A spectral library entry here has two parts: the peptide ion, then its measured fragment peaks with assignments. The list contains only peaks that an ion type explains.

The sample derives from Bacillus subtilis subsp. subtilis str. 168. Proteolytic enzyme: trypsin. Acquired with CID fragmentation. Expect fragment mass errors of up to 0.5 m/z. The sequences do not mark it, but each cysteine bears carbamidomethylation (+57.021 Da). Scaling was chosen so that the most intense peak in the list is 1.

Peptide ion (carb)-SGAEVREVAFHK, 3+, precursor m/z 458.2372
peak_mz:259.1 | abundance:0.02 | id:b3
peak_mz:386.6 | abundance:0.03 | id:b7(2+)
peak_mz:431.3 | abundance:0.02 | id:y3
peak_mz:436.5 | abundance:0.13 | id:b8(2+)
peak_mz:444.0 | abundance:1.00 | id:y7(2+)
peak_mz:493.3 | abundance:0.06 | id:y8(2+)
peak_mz:502.2 | abundance:0.06 | id:y4
peak_mz:558.0 | abundance:0.14 | id:y9(2+)
peak_mz:593.5 | abundance:0.11 | id:y10(2+)
peak_mz:622.0 | abundance:0.49 | id:y11(2+)
peak_mz:730.5 | abundance:0.02 | id:y6
peak_mz:772.5 | abundance:0.04 | id:b7
Assignment confidence: probable, 85%

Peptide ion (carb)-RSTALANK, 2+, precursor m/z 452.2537
peak_mz:129.1 | abundance:0.06 | id:y1-18
peak_mz:147.2 | abundance:0.09 | id:y1
peak_mz:200.0 | abundance:0.05 | id:b1
peak_mz:244.1 | abundance:0.11 | id:y2-17
peak_mz:261.1 | abundance:0.22 | id:y2
peak_mz:332.2 | abundance:0.15 | id:y3
peak_mz:443.1 | abundance:1.00 | id:precursor-18(2+)
peak_mz:459.3 | abundance:0.10 | id:b4
peak_mz:516.4 | abundance:0.05 | id:y5
peak_mz:555.3 | abundance:0.09 | id:b5-17
peak_mz:572.3 | abundance:0.51 | id:b5
peak_mz:573.3 | abundance:0.11 | id:b5+i
peak_mz:615.4 | abundance:0.09 | id:a6
peak_mz:626.4 | abundance:0.11 | id:b6-17
peak_mz:627.4 | abundance:0.05 | id:b6-17+i
peak_mz:643.4 | abundance:0.86 | id:b6
peak_mz:644.4 | abundance:0.18 | id:b6+i
peak_mz:704.5 | abundance:0.08 | id:y7
peak_mz:740.4 | abundance:0.08 | id:b7-17
peak_mz:757.5 | abundance:0.41 | id:b7
Assignment confidence: probable, 85%